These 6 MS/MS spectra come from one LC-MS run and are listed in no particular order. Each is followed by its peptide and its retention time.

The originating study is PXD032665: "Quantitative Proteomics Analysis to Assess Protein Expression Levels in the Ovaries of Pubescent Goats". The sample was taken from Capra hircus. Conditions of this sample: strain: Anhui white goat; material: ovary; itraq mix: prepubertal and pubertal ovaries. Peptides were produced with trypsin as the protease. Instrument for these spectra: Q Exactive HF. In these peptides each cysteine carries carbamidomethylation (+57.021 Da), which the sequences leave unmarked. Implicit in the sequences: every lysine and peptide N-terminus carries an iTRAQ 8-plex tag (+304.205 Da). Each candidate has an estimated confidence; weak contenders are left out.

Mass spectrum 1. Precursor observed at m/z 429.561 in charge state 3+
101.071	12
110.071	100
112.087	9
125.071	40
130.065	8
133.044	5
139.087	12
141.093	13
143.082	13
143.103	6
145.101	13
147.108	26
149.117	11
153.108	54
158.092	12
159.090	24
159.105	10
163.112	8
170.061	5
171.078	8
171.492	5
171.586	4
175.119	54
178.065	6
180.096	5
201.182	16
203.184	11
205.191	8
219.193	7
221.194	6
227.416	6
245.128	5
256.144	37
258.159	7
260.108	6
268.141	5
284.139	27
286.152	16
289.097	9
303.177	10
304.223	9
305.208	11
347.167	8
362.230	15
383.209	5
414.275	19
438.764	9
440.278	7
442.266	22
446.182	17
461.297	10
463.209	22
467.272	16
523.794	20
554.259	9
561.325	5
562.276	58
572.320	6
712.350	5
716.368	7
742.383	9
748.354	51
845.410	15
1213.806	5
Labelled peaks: 175.119 y1 +R, 303.177 y2 +Q, 463.209 y3 +C, 562.276 y4 +V, 748.354 y5 +W, 845.410 y6 +P, 158.092 y1-NH3, 286.152 y2-NH3, 446.182 y3-NH3, 414.275 a1, 256.144 int. PW-CO, 260.108 int. VC, 284.139 int. PW, 289.097 int. CQ, 383.209 int. PWV, 101.071 imm. Q, 110.071 imm. H, 112.087 imm. R-NH3, 133.044 imm. C(cam), 159.090 imm. W
Ranked matches: {"HPWVCQR": 0.99}
Retention time: 24.4 min

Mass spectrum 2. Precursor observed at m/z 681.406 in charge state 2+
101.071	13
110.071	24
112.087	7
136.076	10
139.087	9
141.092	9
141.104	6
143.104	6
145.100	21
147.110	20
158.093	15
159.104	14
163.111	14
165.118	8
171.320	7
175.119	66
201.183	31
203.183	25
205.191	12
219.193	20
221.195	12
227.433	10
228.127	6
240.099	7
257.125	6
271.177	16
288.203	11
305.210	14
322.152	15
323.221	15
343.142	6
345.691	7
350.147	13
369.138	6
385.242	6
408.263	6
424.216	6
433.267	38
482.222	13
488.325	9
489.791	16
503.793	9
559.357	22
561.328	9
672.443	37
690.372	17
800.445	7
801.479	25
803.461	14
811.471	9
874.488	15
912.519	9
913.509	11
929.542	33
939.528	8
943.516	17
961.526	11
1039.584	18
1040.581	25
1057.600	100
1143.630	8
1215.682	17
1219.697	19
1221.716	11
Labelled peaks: 175.119 y1 +R, 288.203 y2 +L, 488.325 y4 +SL, 559.357 y5 +A, 672.443 y6 +L, 801.479 y7 +E, 929.542 y8 +Q, 433.267 b1 +Q, 561.328 b2 +Q, 690.372 b3 +E, 803.461 b4 +L, 874.488 b5 +A, 961.526 b6 +S, 158.093 y1-NH3, 271.177 y2-NH3, 912.519 y8-NH3, 943.516 b6-H2O, 1057.600 b7-NH3, 385.242 int. LASL, 101.071 imm. Q, 112.087 imm. R-NH3
Ranked matches: {"QQELASLLR": 0.99}
Retention time: 46.9 min

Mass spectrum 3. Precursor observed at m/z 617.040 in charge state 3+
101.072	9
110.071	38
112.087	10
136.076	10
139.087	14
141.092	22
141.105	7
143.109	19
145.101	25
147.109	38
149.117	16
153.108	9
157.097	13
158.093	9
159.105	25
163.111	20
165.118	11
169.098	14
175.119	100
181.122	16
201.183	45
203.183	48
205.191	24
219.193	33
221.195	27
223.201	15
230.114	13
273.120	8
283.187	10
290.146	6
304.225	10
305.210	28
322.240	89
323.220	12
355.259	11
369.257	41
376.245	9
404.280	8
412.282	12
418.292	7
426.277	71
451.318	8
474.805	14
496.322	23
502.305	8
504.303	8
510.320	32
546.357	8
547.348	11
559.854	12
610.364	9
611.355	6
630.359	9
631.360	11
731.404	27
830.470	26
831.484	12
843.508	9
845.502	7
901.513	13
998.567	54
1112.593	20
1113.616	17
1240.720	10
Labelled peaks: 175.119 y1 +R, 290.146 y2 +D, 502.305 y4 +LV, 630.359 y5 +Q, 731.404 y6 +T, 830.470 y7 +V, 901.513 y8 +A, 998.567 y9 +P, 1112.593 y10 +N, 369.257 b1++ +K, 426.277 b2++ +N, 474.805 b3++ +P, 510.320 b4++ +A, 559.854 b5++ +V, 158.093 y1-NH3, 273.120 y2-NH3, 611.355 prec-NH3+++, 101.072 imm. Q, 112.087 imm. R-NH3, 305.210 intact tag
Ranked matches: {"KNPAVTQLVDR": 0.99}
Retention time: 32.8 min

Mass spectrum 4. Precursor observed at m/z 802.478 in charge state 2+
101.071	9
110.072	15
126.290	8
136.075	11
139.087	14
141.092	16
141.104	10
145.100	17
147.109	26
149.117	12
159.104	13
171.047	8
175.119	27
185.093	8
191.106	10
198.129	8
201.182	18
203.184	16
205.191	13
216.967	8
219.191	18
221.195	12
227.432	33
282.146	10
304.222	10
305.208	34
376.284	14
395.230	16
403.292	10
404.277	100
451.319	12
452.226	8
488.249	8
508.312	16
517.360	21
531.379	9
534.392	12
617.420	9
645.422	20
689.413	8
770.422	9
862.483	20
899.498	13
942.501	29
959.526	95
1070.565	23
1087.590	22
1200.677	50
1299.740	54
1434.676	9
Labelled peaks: 175.119 y1 +R, 452.226 y4 +YGG, 862.483 y8, 959.526 y9 +P, 1087.590 y10 +Q, 1200.677 y11 +L, 404.277 b1 +V, 517.360 b2 +L, 645.422 b3 +Q, 942.501 y9-NH3, 1070.565 y10-NH3, 376.284 a1, 617.420 a3, 185.093 int. PS, 282.146 int. PPS, 395.230 int. PPSI, 508.312 int. PPSIL, 101.071 imm. Q, 136.075 imm. Y
Ranked matches: {"VLQPPSILYGGR": 0.99}
Retention time: 49.3 min

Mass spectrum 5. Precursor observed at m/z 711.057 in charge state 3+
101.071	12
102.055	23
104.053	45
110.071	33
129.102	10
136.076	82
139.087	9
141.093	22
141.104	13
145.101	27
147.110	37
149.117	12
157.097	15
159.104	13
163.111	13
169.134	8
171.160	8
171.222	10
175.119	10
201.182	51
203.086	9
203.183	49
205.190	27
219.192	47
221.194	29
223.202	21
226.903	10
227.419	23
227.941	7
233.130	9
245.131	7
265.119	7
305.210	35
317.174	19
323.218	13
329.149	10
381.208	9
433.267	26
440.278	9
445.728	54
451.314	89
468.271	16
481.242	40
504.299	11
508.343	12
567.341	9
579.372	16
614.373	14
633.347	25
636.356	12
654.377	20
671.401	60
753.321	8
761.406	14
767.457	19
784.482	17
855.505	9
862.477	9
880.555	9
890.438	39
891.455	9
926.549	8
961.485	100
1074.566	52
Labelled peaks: 451.314 y1 +K, 614.373 y2 +Y, 671.401 y3 +G, 784.482 y4 +L, 855.505 y5 +A, 926.549 y6 +A, 433.267 b1 +Q, 504.299 b2 +A, 633.347 b3 +E, 761.406 b4 +Q, 890.438 b5 +E, 961.485 b6 +A, 1074.566 b7 +L, 654.377 y3-NH3, 767.457 y4-NH3, 245.131 int. LM, 101.071 imm. Q, 102.055 imm. E, 104.053 imm. M, 136.076 imm. Y, 305.210 intact tag
Ranked matches: {"QAEQEALMAALGYK": 0.99}
Retention time: 51.9 min

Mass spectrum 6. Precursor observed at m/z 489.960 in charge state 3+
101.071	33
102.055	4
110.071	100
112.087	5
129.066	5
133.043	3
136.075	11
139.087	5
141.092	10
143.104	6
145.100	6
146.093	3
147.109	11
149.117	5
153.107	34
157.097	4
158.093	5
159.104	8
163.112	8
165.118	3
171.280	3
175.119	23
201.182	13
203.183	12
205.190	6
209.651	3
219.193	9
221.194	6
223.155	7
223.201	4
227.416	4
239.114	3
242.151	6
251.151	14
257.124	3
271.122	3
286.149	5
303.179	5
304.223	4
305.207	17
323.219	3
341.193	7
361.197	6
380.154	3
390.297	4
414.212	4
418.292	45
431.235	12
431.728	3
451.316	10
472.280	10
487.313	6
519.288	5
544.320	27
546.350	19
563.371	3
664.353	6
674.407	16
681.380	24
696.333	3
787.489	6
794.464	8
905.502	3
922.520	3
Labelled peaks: 175.119 y1 +R, 303.179 y2 +Q, 431.235 y3 +Q, 544.320 y4 +L, 681.380 y5 +H, 341.193 y5++, 794.464 y6 +L, 922.520 y7 +Q, 418.292 b1 +L, 546.350 b2 +Q, 674.407 b3 +Q, 787.489 b4 +L, 158.093 y1-NH3, 286.149 y2-NH3, 414.212 y3-NH3, 664.353 y5-NH3, 905.502 y7-NH3, 390.297 a1, 223.155 int. LH-CO, 242.151 int. QL, 251.151 int. LH, 257.124 int. QQ, 101.071 imm. Q, 110.071 imm. H, 112.087 imm. R-NH3
Ranked matches: {"LQQLHLQQR": 0.99}
Retention time: 33.4 min